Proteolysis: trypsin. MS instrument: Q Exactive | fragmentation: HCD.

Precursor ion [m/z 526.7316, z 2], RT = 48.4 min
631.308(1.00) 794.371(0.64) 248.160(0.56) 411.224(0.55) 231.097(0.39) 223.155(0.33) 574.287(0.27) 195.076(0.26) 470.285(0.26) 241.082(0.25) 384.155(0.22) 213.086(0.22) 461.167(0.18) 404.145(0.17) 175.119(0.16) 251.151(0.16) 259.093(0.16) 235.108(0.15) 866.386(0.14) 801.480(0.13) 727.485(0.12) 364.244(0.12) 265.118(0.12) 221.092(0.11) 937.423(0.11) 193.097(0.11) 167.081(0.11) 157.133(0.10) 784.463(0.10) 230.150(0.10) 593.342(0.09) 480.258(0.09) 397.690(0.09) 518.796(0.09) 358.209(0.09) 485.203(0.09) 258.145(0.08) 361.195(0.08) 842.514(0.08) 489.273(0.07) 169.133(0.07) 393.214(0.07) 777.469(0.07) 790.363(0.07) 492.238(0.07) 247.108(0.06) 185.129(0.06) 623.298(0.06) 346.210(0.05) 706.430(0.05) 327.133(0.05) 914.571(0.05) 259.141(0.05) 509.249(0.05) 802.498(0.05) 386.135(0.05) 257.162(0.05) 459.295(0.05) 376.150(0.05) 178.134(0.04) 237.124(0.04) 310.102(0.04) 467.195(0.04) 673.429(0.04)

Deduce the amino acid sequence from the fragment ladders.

Charge 2+ and m/z 526.7316 put the neutral mass of the precursor at 1051.449 Da.

With water plus a proton (19.018) as the starting point, the y ladder from the C-terminus reads:
y2 248.160: +229.142 = possibly K + T
y3 411.224: +163.064 = Y
y4 574.287: +163.063 = Y
y5 631.308: +57.021 = G
y6 794.371: +163.063 = Y
Last y ion to whole peptide (MH+): 258.08 = perhaps E + E

Sequence with mass gaps: {258.08}YGYY{229.142}.

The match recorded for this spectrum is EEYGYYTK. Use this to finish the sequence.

The gap of 258.08 is EE, calculated 258.085.
The gap of 229.142 is TK, calculated 229.143.
Whole peptide: calculated 1051.450 Da, measured 1051.449.

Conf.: almost certain
Marked peaks: 193.097 internal YG-CO | 221.092 internal YG | 230.150 y2-H2O | 231.097 a2 | 237.124 internal YT-CO | 241.082 b2-H2O | 247.108 internal YT-H2O | 248.160 y2 | 259.093 b2 | 265.118 internal YT | 327.133 internal YY | 384.155 internal YGY | 393.214 y3-H2O | 397.690 y6++ | 404.145 b3-H2O | 411.224 y3 | 461.167 b4-H2O | 485.203 internal GYYT | 574.287 y4 | 631.308 y5 | 794.371 y6